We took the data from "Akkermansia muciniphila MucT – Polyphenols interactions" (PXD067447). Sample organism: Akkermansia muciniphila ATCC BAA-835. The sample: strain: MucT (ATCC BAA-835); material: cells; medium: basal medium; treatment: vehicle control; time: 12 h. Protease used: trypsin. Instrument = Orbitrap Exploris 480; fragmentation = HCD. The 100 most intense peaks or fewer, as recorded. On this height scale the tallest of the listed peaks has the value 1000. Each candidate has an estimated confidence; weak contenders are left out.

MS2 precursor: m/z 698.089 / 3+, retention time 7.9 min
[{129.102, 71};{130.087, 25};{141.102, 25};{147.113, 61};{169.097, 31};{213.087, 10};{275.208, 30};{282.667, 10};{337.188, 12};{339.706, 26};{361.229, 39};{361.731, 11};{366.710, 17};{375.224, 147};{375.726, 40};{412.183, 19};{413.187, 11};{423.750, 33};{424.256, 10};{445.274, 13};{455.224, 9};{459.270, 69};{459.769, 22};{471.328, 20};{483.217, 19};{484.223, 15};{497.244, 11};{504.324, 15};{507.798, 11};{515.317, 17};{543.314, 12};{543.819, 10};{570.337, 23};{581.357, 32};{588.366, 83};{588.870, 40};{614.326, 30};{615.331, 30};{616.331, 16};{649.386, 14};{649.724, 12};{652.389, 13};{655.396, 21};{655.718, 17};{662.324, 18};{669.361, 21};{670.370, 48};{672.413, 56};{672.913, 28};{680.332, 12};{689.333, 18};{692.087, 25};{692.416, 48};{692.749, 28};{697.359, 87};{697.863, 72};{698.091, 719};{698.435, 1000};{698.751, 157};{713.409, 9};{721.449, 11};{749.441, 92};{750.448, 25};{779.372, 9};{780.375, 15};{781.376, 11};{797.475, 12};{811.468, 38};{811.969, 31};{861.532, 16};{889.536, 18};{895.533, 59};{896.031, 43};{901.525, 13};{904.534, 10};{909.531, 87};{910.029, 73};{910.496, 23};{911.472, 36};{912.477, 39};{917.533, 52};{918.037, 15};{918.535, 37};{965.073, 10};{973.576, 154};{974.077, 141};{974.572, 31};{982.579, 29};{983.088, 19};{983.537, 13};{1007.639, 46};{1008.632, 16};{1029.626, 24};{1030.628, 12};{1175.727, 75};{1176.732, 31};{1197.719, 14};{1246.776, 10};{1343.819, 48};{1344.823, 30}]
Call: KRAPQPAPAPAPSRPVPVKK
Probability: 99%
Modified residues: none
Formula: C95H162N30O23
Calculated monoisotopic mass: 2091.2429 Da
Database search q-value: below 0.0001
Source protein: Translation initiation factor IF-2 (infB, B2UQQ3)
Protein positions: 25-44
Taxon: Akkermansia muciniphila
Stretches of unproven order: A3-Q5, P12-R14, P15-V16, P17-V18
Identified fragments: parent+++ (698.091) | b19++ (973.576) | b7++ (375.224) | b19++ isotope (974.077) | b7+ (749.441) | b18++ (909.531) | y11++ (588.366) | y11+ (1175.727) | b18++ isotope (910.029) | y1-H2O+ (129.102) | b9++ (459.270) | y1+ (147.113) | y18-H2O++ (895.533) | y13++ (672.413) | b9+ (917.533) | y13+ (1343.819) | parent-NH3+++ (692.416) | y9+ (1007.639) | y18-H2O++ isotope (896.031) | y11++ isotope (588.870) | b7++ isotope (375.726) | b16++ (811.468) | b9+ isotope (918.535) | b8++ (423.750) | b5+ (581.357) | b16++ isotope (811.969) | b19++ 2nd isotope (974.572) | y11+ isotope (1176.732) | y13+ isotope (1344.823) | y2+ (275.208) | y19++ (982.579) | parent-NH3+++ isotope (692.749) | y13++ isotope (672.913) | b6++ (339.706) | parent-H2O+++ (692.087) | y1-NH3+ (130.087) | b7+ isotope (750.448) | b9++ isotope (459.769) | y4+ (471.328) | y19++ isotope (983.088) | a9+ (889.536) | b7-NH3++ (366.710) | y9++ (504.324) | b11++ (543.314) | int. PAPA (337.188) | a7+ (721.449) | b10++ (507.798) | y12+ (1246.776) | b5-NH3++ (282.667) | b8++ isotope (424.256) | b11++ isotope (543.819) | y18++ (904.534) | b19-NH3++ (965.073) | b14++ (713.409)
Probably mixed in: APDQAPAQPQNKQ/2 at m/z 696.85, with b2+ (169.097) | b4+ (412.183) | b5+ (483.217) | y5+ (614.326) | b8+ (779.372)